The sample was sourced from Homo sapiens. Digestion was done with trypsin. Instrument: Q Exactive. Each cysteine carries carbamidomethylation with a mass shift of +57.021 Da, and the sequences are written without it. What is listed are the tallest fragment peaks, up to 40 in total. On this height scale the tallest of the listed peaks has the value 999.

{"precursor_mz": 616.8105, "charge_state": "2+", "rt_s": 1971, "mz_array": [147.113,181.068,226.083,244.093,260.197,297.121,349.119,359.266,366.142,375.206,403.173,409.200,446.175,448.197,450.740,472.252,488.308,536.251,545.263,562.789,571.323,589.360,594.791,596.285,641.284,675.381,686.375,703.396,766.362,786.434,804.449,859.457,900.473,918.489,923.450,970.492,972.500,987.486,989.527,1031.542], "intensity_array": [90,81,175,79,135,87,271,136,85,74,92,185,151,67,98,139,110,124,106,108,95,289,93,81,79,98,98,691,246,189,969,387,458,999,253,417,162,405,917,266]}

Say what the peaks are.
147.113 y1
260.197 y2
359.266 y3
488.308 y4
589.360 y5
703.396 y6
804.449 y7
918.489 y8
989.527 y9
244.093 b2
686.375 y6-NH3
786.434 y7-H2O
900.473 y8-H2O
450.740 y8-H2O 2+
972.500 y9-NH3
226.083 b2-H2O
297.121 b3-H2O

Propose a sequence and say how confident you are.
ENANTNTEVLK
Match confidence: confident, 99%

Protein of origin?
Charged multivesicular body protein 4b (CHMP4B, Q9H444), residues 97 to 107 (shared; other genes: 1).

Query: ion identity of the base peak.
That peak, m/z 918.489, is y8: the last 8 residues (NTNTEVLK), charge 1+.